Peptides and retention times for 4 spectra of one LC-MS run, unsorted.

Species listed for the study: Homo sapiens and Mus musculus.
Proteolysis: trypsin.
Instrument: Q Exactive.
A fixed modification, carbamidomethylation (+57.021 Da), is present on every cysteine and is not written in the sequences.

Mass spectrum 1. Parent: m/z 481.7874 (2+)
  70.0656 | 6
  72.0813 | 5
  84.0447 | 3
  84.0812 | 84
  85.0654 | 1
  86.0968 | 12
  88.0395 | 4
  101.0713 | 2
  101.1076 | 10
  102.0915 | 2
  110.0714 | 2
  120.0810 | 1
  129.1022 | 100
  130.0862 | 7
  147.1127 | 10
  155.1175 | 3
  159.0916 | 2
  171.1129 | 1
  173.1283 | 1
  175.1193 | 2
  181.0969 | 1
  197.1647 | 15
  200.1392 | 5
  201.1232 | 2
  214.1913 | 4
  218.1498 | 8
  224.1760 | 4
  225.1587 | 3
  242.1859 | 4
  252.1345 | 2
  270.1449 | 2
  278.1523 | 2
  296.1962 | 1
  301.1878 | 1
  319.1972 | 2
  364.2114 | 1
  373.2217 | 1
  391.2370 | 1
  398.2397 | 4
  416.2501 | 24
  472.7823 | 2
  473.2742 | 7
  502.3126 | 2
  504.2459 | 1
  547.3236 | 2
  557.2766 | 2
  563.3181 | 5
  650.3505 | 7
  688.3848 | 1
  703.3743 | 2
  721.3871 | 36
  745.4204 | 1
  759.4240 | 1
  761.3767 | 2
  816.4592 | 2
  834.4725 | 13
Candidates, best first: {"KIASFPTAK": "firm, 99%"}
Peak annotations:
  70.0656 | 6 [immonium P]
  72.0813 | 5 [unknown]
  84.0447 | 3 [unknown]
  84.0812 | 84 [immonium K-NH3]
  85.0654 | 1 [unknown]
  86.0968 | 12 [immonium L/I]
  88.0395 | 4 [unknown]
  101.0713 | 2 [unknown]
  101.1076 | 10 [a1]
  102.0915 | 2 [unknown]
  110.0714 | 2 [unknown]
  120.0810 | 1 [immonium F]
  129.1022 | 100 [y1-H2O]
  130.0862 | 7 [y1-NH3]
  147.1127 | 10 [y1]
  155.1175 | 3 [unknown]
  159.0916 | 2 [unknown]
  171.1129 | 1 [unknown]
  173.1283 | 1 [unknown]
  175.1193 | 2 [unknown]
  181.0969 | 1 [unknown]
  197.1647 | 15 [unknown]
  200.1392 | 5 [y2-H2O]
  201.1232 | 2 [y2-NH3]
  214.1913 | 4 [a2]
  218.1498 | 8 [y2]
  224.1760 | 4 [b2-H2O]
  225.1587 | 3 [b2-NH3]
  242.1859 | 4 [b2]
  252.1345 | 2 [int PTA-H2O]
  270.1449 | 2 [int PTA]
  278.1523 | 2 [unknown]
  296.1962 | 1 [b3-NH3]
  301.1878 | 1 [y3-H2O]
  319.1972 | 2 [y3]
  364.2114 | 1 [b7-H2O²⁺]
  373.2217 | 1 [unknown]
  391.2370 | 1 [unknown]
  398.2397 | 4 [y4-H2O]
  416.2501 | 24 [y4]
  472.7823 | 2 [prec-H2O²⁺]
  473.2742 | 7 [prec-NH3²⁺]
  502.3126 | 2 [unknown]
  504.2459 | 1 [unknown]
  547.3236 | 2 [b5]
  557.2766 | 2 [unknown]
  563.3181 | 5 [y5]
  650.3505 | 7 [y6]
  688.3848 | 1 [unknown]
  703.3743 | 2 [y7-H2O]
  721.3871 | 36 [y7]
  745.4204 | 1 [b7]
  759.4240 | 1 [unknown]
  761.3767 | 2 [unknown]
  816.4592 | 2 [b8]
  834.4725 | 13 [y8]
Retention time: 47.8 min

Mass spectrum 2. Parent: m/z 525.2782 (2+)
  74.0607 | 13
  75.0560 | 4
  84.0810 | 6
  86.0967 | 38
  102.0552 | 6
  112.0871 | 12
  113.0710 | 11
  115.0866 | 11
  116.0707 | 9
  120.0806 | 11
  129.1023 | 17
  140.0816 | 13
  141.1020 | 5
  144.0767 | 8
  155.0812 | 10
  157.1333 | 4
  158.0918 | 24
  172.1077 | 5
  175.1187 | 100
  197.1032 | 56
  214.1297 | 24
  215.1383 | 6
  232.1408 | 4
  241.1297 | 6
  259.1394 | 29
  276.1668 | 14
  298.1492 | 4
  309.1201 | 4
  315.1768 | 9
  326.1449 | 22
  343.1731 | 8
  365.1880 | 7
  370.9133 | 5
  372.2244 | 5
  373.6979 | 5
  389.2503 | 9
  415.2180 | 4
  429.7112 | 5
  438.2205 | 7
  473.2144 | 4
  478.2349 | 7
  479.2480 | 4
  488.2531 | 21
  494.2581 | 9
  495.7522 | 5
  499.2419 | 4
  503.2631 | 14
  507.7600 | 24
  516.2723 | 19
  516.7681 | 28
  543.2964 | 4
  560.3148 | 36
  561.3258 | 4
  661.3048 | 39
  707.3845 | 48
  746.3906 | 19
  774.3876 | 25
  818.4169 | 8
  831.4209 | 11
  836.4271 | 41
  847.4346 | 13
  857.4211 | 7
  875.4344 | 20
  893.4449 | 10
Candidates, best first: {"GREFGNLTR": "firm, 99%"}
Peak annotations:
  74.0607 | 13 [immonium T]
  75.0560 | 4 [unknown]
  84.0810 | 6 [unknown]
  86.0967 | 38 [immonium L/I]
  102.0552 | 6 [immonium E]
  112.0871 | 12 [immonium R-NH3]
  113.0710 | 11 [unknown]
  115.0866 | 11 [unknown]
  116.0707 | 9 [unknown]
  120.0806 | 11 [immonium F]
  129.1023 | 17 [unknown]
  140.0816 | 13 [unknown]
  141.1020 | 5 [unknown]
  144.0767 | 8 [unknown]
  155.0812 | 10 [unknown]
  157.1333 | 4 [unknown]
  158.0918 | 24 [y1-NH3]
  172.1077 | 5 [unknown]
  175.1187 | 100 [y1]
  197.1032 | 56 [b2-NH3]
  214.1297 | 24 [b2]
  215.1383 | 6 [int LT]
  232.1408 | 4 [unknown]
  241.1297 | 6 [unknown]
  259.1394 | 29 [y2-NH3]
  276.1668 | 14 [y2]
  298.1492 | 4 [unknown]
  309.1201 | 4 [unknown]
  315.1768 | 9 [a3]
  326.1449 | 22 [b3-NH3]
  343.1731 | 8 [b3]
  365.1880 | 7 [unknown]
  370.9133 | 5 [unknown]
  372.2244 | 5 [y3-NH3]
  373.6979 | 5 [unknown]
  389.2503 | 9 [y3]
  415.2180 | 4 [unknown]
  429.7112 | 5 [b8-NH3²⁺]
  438.2205 | 7 [b8²⁺]
  473.2144 | 4 [b4-NH3]
  478.2349 | 7 [unknown]
  479.2480 | 4 [unknown]
  488.2531 | 21 [y8-NH3²⁺]
  494.2581 | 9 [unknown]
  495.7522 | 5 [unknown]
  499.2419 | 4 [unknown]
  503.2631 | 14 [unknown]
  507.7600 | 24 [unknown]
  516.2723 | 19 [prec-H2O²⁺]
  516.7681 | 28 [prec-NH3²⁺]
  543.2964 | 4 [unknown]
  560.3148 | 36 [y5]
  561.3258 | 4 [unknown]
  661.3048 | 39 [b6]
  707.3845 | 48 [y6]
  746.3906 | 19 [a7]
  774.3876 | 25 [b7]
  818.4169 | 8 [y7-H2O]
  831.4209 | 11 [unknown]
  836.4271 | 41 [y7]
  847.4346 | 13 [unknown]
  857.4211 | 7 [b8-H2O]
  875.4344 | 20 [b8]
  893.4449 | 10 [unknown]
Retention time: 50.5 min

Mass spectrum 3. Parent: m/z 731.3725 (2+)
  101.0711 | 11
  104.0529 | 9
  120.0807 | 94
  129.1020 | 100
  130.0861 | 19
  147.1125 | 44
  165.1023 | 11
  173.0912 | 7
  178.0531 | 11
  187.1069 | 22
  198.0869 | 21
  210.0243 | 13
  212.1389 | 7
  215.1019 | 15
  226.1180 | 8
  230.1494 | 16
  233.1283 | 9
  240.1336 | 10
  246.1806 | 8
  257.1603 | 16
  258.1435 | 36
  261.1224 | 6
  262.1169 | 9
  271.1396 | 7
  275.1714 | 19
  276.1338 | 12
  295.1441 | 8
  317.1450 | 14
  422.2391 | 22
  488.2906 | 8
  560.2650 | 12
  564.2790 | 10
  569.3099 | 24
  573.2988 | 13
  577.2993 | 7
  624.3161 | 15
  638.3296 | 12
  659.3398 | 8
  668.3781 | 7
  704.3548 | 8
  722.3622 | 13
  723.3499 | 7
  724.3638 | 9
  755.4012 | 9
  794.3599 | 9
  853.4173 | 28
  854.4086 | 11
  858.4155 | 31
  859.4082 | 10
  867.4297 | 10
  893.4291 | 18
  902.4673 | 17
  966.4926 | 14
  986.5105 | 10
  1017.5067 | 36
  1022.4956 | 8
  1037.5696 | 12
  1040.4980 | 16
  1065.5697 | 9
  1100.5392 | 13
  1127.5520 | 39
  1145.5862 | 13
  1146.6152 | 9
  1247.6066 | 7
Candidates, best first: {"GSATKDFSVFFQK": "firm, 99%"}
Peak annotations:
  101.0711 | 11 [immonium Q]
  104.0529 | 9 [unknown]
  120.0807 | 94 [immonium F]
  129.1020 | 100 [y1-H2O]
  130.0861 | 19 [y1-NH3]
  147.1125 | 44 [y1]
  165.1023 | 11 [unknown]
  173.0912 | 7 [int AT]
  178.0531 | 11 [unknown]
  187.1069 | 22 [int SV]
  198.0869 | 21 [b3-H2O]
  210.0243 | 13 [unknown]
  212.1389 | 7 [int TK-H2O]
  215.1019 | 15 [unknown]
  226.1180 | 8 [unknown]
  230.1494 | 16 [int TK]
  233.1283 | 9 [unknown]
  240.1336 | 10 [unknown]
  246.1806 | 8 [unknown]
  257.1603 | 16 [y2-H2O]
  258.1435 | 36 [y2-NH3]
  261.1224 | 6 [unknown]
  262.1169 | 9 [unknown]
  271.1396 | 7 [unknown]
  275.1714 | 19 [y2]
  276.1338 | 12 [int FQ]
  295.1441 | 8 [int FF]
  317.1450 | 14 [b4]
  422.2391 | 22 [y3]
  488.2906 | 8 [unknown]
  560.2650 | 12 [b6]
  564.2790 | 10 [unknown]
  569.3099 | 24 [y4]
  573.2988 | 13 [y9²⁺]
  577.2993 | 7 [unknown]
  624.3161 | 15 [unknown]
  638.3296 | 12 [unknown]
  659.3398 | 8 [y11²⁺]
  668.3781 | 7 [y5]
  704.3548 | 8 [unknown]
  722.3622 | 13 [prec-H2O²⁺]
  723.3499 | 7 [unknown]
  724.3638 | 9 [unknown]
  755.4012 | 9 [y6]
  794.3599 | 9 [b8]
  853.4173 | 28 [unknown]
  854.4086 | 11 [unknown]
  858.4155 | 31 [unknown]
  859.4082 | 10 [unknown]
  867.4297 | 10 [unknown]
  893.4291 | 18 [b9]
  902.4673 | 17 [y7]
  966.4926 | 14 [unknown]
  986.5105 | 10 [unknown]
  1017.5067 | 36 [y8]
  1022.4956 | 8 [b10-H2O]
  1037.5696 | 12 [unknown]
  1040.4980 | 16 [b10]
  1065.5697 | 9 [unknown]
  1100.5392 | 13 [unknown]
  1127.5520 | 39 [unknown]
  1145.5862 | 13 [y9]
  1146.6152 | 9 [unknown]
  1247.6066 | 7 [unknown]
Further peaks fit a co-eluting peptide: RMLPPEELVPYYTDAKNR (3+), giving y4 488.2906, b7 853.4173, y7 867.4297, b9 1065.5697
Retention time: 105.9 min

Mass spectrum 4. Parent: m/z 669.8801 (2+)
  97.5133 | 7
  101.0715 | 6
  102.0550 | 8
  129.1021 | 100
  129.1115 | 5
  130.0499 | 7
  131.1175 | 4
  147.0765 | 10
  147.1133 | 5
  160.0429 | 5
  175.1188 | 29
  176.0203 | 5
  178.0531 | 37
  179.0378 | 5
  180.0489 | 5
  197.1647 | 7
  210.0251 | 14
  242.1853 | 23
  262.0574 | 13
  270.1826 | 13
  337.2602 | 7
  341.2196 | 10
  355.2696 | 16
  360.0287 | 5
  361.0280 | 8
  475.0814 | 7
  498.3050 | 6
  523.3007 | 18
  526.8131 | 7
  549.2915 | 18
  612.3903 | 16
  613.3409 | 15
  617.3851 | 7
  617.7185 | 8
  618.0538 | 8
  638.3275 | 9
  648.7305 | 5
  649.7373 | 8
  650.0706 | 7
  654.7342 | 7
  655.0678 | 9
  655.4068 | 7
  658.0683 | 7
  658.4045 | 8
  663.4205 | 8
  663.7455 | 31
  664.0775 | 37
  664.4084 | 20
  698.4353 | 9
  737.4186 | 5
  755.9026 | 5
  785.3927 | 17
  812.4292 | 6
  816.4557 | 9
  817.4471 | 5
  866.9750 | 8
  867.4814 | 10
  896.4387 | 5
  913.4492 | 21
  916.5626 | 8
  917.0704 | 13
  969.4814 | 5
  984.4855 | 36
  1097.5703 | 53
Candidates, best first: {"LKLAQFDYGRK": "firm, 99%"}
Peak annotations:
  97.5133 | 7 [unknown]
  101.0715 | 6 [immonium Q]
  102.0550 | 8 [unknown]
  129.1021 | 100 [y1-H2O]
  129.1115 | 5 [immonium R]
  130.0499 | 7 [unknown]
  131.1175 | 4 [unknown]
  147.0765 | 10 [unknown]
  147.1133 | 5 [y1]
  160.0429 | 5 [unknown]
  175.1188 | 29 [unknown]
  176.0203 | 5 [unknown]
  178.0531 | 37 [unknown]
  179.0378 | 5 [unknown]
  180.0489 | 5 [unknown]
  197.1647 | 7 [unknown]
  210.0251 | 14 [unknown]
  242.1853 | 23 [b2]
  262.0574 | 13 [unknown]
  270.1826 | 13 [unknown]
  337.2602 | 7 [b3-H2O]
  341.2196 | 10 [unknown]
  355.2696 | 16 [b3]
  360.0287 | 5 [unknown]
  361.0280 | 8 [unknown]
  475.0814 | 7 [unknown]
  498.3050 | 6 [unknown]
  523.3007 | 18 [y4]
  526.8131 | 7 [unknown]
  549.2915 | 18 [y9²⁺]
  612.3903 | 16 [unknown]
  613.3409 | 15 [y10²⁺]
  617.3851 | 7 [unknown]
  617.7185 | 8 [unknown]
  618.0538 | 8 [unknown]
  638.3275 | 9 [y5]
  648.7305 | 5 [unknown]
  649.7373 | 8 [unknown]
  650.0706 | 7 [unknown]
  654.7342 | 7 [unknown]
  655.0678 | 9 [unknown]
  655.4068 | 7 [unknown]
  658.0683 | 7 [unknown]
  658.4045 | 8 [unknown]
  663.4205 | 8 [unknown]
  663.7455 | 31 [unknown]
  664.0775 | 37 [unknown]
  664.4084 | 20 [unknown]
  698.4353 | 9 [unknown]
  737.4186 | 5 [unknown]
  755.9026 | 5 [unknown]
  785.3927 | 17 [y6]
  812.4292 | 6 [unknown]
  816.4557 | 9 [b7]
  817.4471 | 5 [unknown]
  866.9750 | 8 [unknown]
  867.4814 | 10 [unknown]
  896.4387 | 5 [y7-NH3]
  913.4492 | 21 [y7]
  916.5626 | 8 [unknown]
  917.0704 | 13 [unknown]
  969.4814 | 5 [unknown]
  984.4855 | 36 [y8]
  1097.5703 | 53 [y9]
Retention time: 76.5 min